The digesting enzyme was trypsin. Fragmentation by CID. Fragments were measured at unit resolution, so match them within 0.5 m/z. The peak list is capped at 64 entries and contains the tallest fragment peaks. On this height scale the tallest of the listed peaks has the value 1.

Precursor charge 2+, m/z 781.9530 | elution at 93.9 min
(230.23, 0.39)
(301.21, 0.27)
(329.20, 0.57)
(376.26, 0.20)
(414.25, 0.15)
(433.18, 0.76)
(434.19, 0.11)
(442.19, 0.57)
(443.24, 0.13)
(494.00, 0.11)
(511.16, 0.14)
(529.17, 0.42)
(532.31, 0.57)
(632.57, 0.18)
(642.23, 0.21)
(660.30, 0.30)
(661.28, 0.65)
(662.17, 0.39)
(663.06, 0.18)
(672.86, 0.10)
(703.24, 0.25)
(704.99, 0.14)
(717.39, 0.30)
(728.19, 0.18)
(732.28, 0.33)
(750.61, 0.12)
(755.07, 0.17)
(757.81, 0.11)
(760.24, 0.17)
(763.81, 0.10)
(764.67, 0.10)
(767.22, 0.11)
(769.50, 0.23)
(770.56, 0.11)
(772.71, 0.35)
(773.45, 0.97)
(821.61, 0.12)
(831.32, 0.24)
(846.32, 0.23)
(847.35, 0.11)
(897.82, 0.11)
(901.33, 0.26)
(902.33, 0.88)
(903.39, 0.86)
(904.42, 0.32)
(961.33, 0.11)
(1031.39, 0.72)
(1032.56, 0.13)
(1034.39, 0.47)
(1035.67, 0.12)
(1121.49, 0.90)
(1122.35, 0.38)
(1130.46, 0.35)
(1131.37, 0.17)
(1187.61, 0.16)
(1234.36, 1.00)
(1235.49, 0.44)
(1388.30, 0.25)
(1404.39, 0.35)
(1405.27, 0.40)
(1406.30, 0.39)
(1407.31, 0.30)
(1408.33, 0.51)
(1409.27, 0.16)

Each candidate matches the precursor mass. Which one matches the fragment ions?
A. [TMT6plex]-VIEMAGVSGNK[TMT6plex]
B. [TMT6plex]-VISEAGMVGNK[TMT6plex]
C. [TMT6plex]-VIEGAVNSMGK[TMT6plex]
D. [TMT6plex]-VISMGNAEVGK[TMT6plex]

Answer: D
Matched b and y ions per candidate: 7 for A, 8 for B, 8 for C and 20 for D.

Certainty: very high
Interpreted peaks: 301.21: a1 | 329.20: b1 | 376.26: y1 | 414.25: a2 | 433.18: y2 | 434.19: y2 isotope | 442.19: b2 | 443.24: b2 isotope | 511.16: b3-H2O | 529.17: b3 | 532.31: y3 | 642.23: b4-H2O | 660.30: b4 | 661.28: y4 | 717.39: b5 | 732.28: y5 | 772.71: precursor-H2O++ | 831.32: b6 | 846.32: y6 | 847.35: y6 isotope | 902.33: b7 | 903.39: y7 | 904.42: y7 isotope | 1031.39: b8 | 1032.56: b8 isotope | 1034.39: y8 | 1121.49: y9 | 1122.35: y9 isotope | 1130.46: b9 | 1131.37: b9 isotope | 1187.61: b10 | 1234.36: y10 | 1235.49: y10 isotope